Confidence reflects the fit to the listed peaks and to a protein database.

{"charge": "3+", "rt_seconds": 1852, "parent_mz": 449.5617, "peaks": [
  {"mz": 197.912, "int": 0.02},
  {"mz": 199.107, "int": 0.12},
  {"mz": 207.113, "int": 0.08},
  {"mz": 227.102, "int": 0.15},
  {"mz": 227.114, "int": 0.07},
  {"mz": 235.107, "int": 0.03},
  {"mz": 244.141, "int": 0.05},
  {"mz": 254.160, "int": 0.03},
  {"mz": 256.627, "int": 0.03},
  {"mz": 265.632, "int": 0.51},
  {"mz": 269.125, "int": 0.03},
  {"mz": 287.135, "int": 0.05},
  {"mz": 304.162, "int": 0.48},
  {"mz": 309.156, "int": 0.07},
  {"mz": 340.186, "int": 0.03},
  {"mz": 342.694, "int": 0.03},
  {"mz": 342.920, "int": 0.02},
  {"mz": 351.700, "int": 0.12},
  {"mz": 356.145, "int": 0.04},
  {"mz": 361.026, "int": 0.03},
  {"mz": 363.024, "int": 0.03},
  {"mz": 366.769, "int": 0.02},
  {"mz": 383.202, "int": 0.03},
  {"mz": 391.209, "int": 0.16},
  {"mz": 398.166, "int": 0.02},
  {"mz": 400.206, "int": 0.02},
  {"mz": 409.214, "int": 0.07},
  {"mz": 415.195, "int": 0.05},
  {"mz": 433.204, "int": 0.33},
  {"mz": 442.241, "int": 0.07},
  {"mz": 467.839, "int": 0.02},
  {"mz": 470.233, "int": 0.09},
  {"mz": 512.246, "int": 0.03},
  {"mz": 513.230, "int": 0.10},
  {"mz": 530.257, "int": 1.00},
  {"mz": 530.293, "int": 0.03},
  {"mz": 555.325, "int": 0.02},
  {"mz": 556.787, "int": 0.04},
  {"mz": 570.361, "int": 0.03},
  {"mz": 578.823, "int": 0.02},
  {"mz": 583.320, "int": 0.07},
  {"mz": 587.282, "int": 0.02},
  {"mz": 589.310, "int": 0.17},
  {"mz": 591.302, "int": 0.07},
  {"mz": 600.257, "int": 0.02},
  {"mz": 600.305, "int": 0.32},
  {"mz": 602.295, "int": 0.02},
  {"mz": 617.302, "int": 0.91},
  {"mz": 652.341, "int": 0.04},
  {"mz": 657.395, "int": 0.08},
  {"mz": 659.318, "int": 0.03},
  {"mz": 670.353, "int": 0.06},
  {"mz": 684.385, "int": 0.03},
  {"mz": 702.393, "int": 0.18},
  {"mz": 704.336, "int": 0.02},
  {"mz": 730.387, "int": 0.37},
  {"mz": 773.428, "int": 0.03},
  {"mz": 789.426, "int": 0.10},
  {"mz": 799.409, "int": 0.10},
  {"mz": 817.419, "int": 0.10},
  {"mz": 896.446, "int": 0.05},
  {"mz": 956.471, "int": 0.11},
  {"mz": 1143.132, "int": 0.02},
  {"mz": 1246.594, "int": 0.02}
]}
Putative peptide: FSRPELSPEER (prob. 99%)
Mods: none; Share of listed intensity explained: 85%; Cleavages seen: 8 of 10; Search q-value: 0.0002; Protein: DUF4130 domain-containing protein (CT0182, Q8KFY8); Species: Chlorobaculum tepidum; Observed mass: 1345.663 Da
What each peak is:
* 304.162 = y2
* 433.204 = y3
* 530.257 = y4
* 265.632 = y4++
* 956.471 = y8
* 556.787 = y9++
* 600.305 = y10++
* 235.107 = b2
* 391.209 = b3
* 617.302 = b5
* 309.156 = b5++
* 730.387 = b6
* 817.419 = b7
* 409.214 = b7++
* 287.135 = y2-NH3
* 415.195 = y3-H2O
* 512.246 = y4-H2O
* 513.230 = y4-NH3
* 256.627 = y4-H2O++
* 600.257 = y5-NH3
* 591.302 = y10-H2O++
* 799.409 = b7-H2O
* 400.206 = b7-H2O++
* 207.113 = a2
* 589.310 = a5
* 702.393 = a6
* 789.426 = a7
* 199.107 = int PE-CO
* 227.102 = int PE
* 244.141 = int SR
* 254.160 = int RP
* 340.186 = int PEL
* 356.145 = int PEE
* 383.202 = int RPE
* 470.233 = int SRPE

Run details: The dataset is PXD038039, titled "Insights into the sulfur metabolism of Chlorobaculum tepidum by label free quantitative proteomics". The sample analysed here came from Chlorobaculum tepidum TLS. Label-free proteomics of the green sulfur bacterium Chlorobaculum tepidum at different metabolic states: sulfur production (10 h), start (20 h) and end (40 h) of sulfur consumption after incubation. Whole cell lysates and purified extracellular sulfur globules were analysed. The digesting enzyme was trypsin. The method of fragmentation was HCD.